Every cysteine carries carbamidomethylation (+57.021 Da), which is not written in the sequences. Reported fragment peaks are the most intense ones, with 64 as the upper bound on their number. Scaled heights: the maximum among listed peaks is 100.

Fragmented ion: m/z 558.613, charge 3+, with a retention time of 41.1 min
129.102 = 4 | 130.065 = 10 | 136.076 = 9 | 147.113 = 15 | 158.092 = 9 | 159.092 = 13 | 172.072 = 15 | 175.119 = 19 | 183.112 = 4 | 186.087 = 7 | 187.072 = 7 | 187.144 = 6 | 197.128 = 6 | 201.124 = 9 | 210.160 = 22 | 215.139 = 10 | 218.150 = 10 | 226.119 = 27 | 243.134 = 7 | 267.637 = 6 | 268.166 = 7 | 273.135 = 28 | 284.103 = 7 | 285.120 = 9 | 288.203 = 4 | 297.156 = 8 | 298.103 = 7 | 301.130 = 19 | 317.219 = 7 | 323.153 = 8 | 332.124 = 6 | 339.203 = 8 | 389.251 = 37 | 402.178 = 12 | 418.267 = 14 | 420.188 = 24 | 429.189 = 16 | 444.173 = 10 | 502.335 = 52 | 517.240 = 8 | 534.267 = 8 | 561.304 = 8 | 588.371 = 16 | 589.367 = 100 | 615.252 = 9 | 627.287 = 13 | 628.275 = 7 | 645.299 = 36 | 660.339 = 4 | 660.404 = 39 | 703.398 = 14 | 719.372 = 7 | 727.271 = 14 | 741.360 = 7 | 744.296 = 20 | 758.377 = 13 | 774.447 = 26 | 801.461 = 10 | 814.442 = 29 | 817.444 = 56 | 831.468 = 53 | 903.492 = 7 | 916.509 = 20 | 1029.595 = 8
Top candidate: NWQGEEVGNASLTLR - 0.99
Bond coverage: 12 of 14; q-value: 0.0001; Source protein: Large ribosomal subunit protein uL4 (rplD, P73319); Organism: Synechocystis sp.; Neutral mass: 1672.817 Da; Residues the ladder does not order: N1-W2, G4-E5
Fragment ions:
129.102 = 4 <?> | 130.065 = 10 <?> | 136.076 = 9 <?> | 147.113 = 15 <?> | 158.092 = 9 <y1-NH3> | 159.092 = 13 <W immonium> | 172.072 = 15 <int. GN> | 175.119 = 19 <y1> | 183.112 = 4 <int. SL-H2O> | 186.087 = 7 <int. QG> | 187.072 = 7 <int. GE> | 187.144 = 6 <int. LT-CO> | 197.128 = 6 <int. LT-H2O> | 201.124 = 9 <int. SL> | 210.160 = 22 <?> | 215.139 = 10 <int. LT> | 218.150 = 10 <?> | 226.119 = 27 <?> | 243.134 = 7 <?> | 267.637 = 6 <?> | 268.166 = 7 <?> | 273.135 = 28 <a2> | 284.103 = 7 <b2-NH3> | 285.120 = 9 <?> | 288.203 = 4 <y2> | 297.156 = 8 <?> | 298.103 = 7 <?> | 301.130 = 19 <b2> | 317.219 = 7 <?> | 323.153 = 8 <?> | 332.124 = 6 <?> | 339.203 = 8 <?> | 389.251 = 37 <y3> | 402.178 = 12 <?> | 418.267 = 14 <?> | 420.188 = 24 <?> | 429.189 = 16 <b3> | 444.173 = 10 <int. QGEE> | 502.335 = 52 <y4> | 517.240 = 8 <?> | 534.267 = 8 <?> | 561.304 = 8 <?> | 588.371 = 16 <?> | 589.367 = 100 <y5> | 615.252 = 9 <b5> | 627.287 = 13 <?> | 628.275 = 7 <?> | 645.299 = 36 <?> | 660.339 = 4 <?> | 660.404 = 39 <y6> | 703.398 = 14 <?> | 719.372 = 7 <?> | 727.271 = 14 <b6-NH3> | 741.360 = 7 <?> | 744.296 = 20 <b6> | 758.377 = 13 <?> | 774.447 = 26 <y7> | 801.461 = 10 <?> | 814.442 = 29 <y8-NH3> | 817.444 = 56 <?> | 831.468 = 53 <y8> | 903.492 = 7 <?> | 916.509 = 20 <?> | 1029.595 = 8 <?>
Likely interfering peptide: QYGAPQIVNDGITVAK [z=3] - y1 147.113, y2 218.150, y3 317.219, y4 418.267, b4 420.188, b5 517.240, y6 588.371, b6 645.299, y7 703.398, y8 817.444, y9 916.509, y10 1029.595

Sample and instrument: Sampled organism(s): Synechocystis sp. PCC 6803 substr. GT-I. Conditions of this sample: strain: PCC 6803 substrain GT-I; material: cells; medium: BG-11; setting: turbidostat photobioreactor, artificial day-night light regime, 7% CO2. The proteins underwent trypsin digestion. Instrument = Q Exactive HF; fragmentation = HCD.